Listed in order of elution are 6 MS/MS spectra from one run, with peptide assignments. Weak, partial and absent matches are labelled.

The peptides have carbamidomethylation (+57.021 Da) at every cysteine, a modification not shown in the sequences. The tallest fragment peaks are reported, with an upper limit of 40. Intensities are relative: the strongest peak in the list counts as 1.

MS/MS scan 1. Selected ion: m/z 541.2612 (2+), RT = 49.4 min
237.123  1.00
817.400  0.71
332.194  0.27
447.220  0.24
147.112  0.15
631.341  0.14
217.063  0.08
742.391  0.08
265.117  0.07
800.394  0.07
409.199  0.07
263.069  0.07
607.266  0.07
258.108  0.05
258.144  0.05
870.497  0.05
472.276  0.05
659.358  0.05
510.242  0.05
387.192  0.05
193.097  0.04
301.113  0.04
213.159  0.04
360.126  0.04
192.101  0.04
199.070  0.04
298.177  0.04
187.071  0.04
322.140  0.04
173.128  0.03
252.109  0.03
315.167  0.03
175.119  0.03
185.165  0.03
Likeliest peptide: TYGEALN(+0.98)NAK
Reliability: very strong, 98%
Cleavages seen: 6 of 9
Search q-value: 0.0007
Fragment annotation: {"147.11": "y1", "187.07": "int. GE", "237.12": "a2", "258.11": "int. GEA", "265.12": "b2", "301.11": "int. N(+0.98)NA", "315.17": "y3-NH3", "322.14": "b3", "332.19": "y3", "409.20": "y8 2+", "447.22": "y4", "631.34": "y6", "817.40": "y8"}

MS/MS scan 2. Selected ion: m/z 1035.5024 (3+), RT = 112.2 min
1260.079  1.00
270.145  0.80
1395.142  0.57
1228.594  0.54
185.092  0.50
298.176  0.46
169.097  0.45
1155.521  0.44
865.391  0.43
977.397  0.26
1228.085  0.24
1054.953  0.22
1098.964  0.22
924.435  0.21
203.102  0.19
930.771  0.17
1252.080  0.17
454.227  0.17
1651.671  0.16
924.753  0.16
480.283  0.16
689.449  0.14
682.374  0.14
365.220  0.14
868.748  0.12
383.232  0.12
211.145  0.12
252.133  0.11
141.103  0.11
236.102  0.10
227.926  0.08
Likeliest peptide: TTIPATPLLSGVDSVSMGGHETSPGSCAVM(+15.99)K picked at isotope +1
Reliability: weak, 55%
Competing matches: other (weak, 45%)
Fragment annotation: {"185.09": "b2-H2O", "203.10": "b2", "252.13": "int. PAT-H2O", "270.15": "int. PAT", "298.18": "b3-H2O", "480.28": "int. PATPL", "682.37": "b7", "865.39": "y8", "1054.95": "y21 2+", "1228.09": "y25-CH4SO 2+", "1228.59": "y25-CH4SO 2+ M+1", "1260.08": "y25 2+", "1651.67": "y16"}

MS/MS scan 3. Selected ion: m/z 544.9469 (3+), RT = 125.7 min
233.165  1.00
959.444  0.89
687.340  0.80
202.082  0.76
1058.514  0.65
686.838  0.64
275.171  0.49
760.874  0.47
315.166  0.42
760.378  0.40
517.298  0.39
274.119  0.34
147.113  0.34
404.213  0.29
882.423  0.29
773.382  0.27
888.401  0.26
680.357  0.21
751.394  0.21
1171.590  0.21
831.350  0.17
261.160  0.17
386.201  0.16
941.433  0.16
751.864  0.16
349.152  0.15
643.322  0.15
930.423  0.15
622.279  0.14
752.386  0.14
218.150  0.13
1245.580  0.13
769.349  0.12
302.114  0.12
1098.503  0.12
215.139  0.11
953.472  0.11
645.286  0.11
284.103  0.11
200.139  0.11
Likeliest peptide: LFSNLVADAYLEGAK and a sodium ion in place of a proton (+21.982 Da), position not fixed by the fragments
Reliability: strong, 90%
Fragment annotation: {"147.11": "y1", "200.14": "y2-H2O", "202.08": "int. SN", "218.15": "y2", "233.17": "a2", "261.16": "b2", "275.17": "y3", "315.17": "int. SNL", "349.15": "int. FSN", "386.20": "y4-H2O", "404.21": "y4", "517.30": "y5", "643.32": "y12 2+", "680.36": "y6", "686.84": "y13 2+", "687.34": "y13 2+ M+1", "751.39": "y7", "751.86": "y14-NH3 2+", "760.38": "y14 2+", "760.87": "y14 2+ M+1", "882.42": "b8", "888.40": "y8", "941.43": "y9-H2O", "953.47": "b9", "959.44": "y9", "1058.51": "y10", "1171.59": "y11"}

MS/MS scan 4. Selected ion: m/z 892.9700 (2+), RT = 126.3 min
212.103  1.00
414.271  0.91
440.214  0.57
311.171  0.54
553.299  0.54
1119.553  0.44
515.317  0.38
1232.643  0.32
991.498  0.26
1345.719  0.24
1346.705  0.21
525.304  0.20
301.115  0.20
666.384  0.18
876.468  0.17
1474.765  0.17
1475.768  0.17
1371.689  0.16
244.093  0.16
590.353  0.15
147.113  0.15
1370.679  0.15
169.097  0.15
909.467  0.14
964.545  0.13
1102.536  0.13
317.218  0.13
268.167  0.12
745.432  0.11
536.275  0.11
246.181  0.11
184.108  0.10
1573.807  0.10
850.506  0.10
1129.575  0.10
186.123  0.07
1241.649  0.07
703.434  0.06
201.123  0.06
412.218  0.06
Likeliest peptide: PNVELIQDMMVTPAVK
Reliability: very strong, 99%
Cleavages seen: 13 of 15
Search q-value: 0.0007
Fragment annotation: {"147.11": "y1", "169.10": "int. PA", "184.11": "a2", "201.12": "int. VT", "212.10": "b2", "244.09": "int. QD", "246.18": "y2", "268.17": "int. PAV", "311.17": "b3", "317.22": "y3", "412.22": "a4", "414.27": "y4", "440.21": "b4", "515.32": "y5", "525.30": "a5", "536.28": "b5-NH3", "553.30": "b5", "666.38": "b6", "745.43": "y7", "876.47": "y8", "909.47": "b8", "991.50": "y9", "1102.54": "y10-NH3", "1119.55": "y10", "1232.64": "y11", "1345.72": "y12", "1474.77": "y13", "1475.77": "y13 M+1"}

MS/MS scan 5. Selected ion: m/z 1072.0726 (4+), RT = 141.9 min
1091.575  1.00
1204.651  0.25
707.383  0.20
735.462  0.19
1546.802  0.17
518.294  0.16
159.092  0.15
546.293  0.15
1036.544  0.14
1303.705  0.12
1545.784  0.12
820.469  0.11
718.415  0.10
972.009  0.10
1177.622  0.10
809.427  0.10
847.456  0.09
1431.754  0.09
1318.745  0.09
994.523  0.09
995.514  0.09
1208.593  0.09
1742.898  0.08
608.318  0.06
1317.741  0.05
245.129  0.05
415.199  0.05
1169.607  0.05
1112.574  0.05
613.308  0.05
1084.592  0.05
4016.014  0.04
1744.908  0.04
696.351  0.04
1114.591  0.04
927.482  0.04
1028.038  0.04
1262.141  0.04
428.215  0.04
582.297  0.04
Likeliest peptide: SVHGNLVLTDGPLQNPVWAQNIWLDAEIIPFESITQAAK
Reliability: strong, 85%
Competing matches: other (very weak, 15%)
Cleavages seen: 15 of 38
Fragment annotation: {"159.09": "imm(W)", "245.13": "int. PF", "415.20": "int. WLD", "518.29": "y5", "546.29": "y10 2+", "608.32": "b6", "696.35": "int. PVWAQN", "707.38": "b7", "718.42": "y7", "820.47": "b8", "847.46": "y8", "994.52": "y9", "1036.54": "b10", "1091.58": "y10", "1112.57": "b21-NH3 2+", "1177.62": "b22 2+", "1204.65": "y11", "1262.14": "b23-NH3 2+", "1303.71": "b13", "1317.74": "y12", "1431.75": "b14", "1545.78": "b15"}

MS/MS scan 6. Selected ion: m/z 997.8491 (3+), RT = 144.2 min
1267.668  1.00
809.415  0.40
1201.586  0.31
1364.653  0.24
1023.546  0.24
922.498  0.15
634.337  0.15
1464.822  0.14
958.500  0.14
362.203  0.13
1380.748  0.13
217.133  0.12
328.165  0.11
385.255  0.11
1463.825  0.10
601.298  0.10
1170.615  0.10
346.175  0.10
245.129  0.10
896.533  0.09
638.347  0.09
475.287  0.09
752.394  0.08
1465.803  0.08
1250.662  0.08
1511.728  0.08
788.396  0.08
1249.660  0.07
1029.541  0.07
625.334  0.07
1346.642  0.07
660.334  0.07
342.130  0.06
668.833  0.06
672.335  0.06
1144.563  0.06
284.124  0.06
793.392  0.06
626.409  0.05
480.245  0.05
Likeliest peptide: LGASALM(+15.99)QGLADGYFVLPFTLGNYLGGTK picked at isotope +1
Reliability: very strong, 99%
Cleavages seen: 18 of 28
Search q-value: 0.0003
Fragment annotation: {"217.13": "int. PF-CO", "245.13": "int. PF", "328.17": "int. PFT-H2O", "346.18": "int. PFT", "362.20": "y4", "475.29": "y5", "625.33": "y12-H2O 2+", "634.34": "y12 2+", "638.35": "y6", "660.33": "b7", "752.39": "y7", "788.40": "b8", "809.42": "y8", "922.50": "y9", "958.50": "b10", "1023.55": "y10", "1029.54": "b11", "1144.56": "b12", "1170.62": "y11", "1201.59": "b13", "1249.66": "y12-H2O", "1250.66": "y12-H2O M+1", "1267.67": "y12", "1346.64": "b14-H2O", "1364.65": "b14", "1380.75": "y13", "1511.73": "b15"}

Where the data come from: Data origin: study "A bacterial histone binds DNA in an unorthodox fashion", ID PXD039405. Recorded for this sample: organism: Bdellovibrio bacteriovorus; material: cells; extract: whole cell extract; method: Q Exactive, HCD, 120 min gradient. Proteolytic enzyme: trypsin. Which fragmentation method? HCD.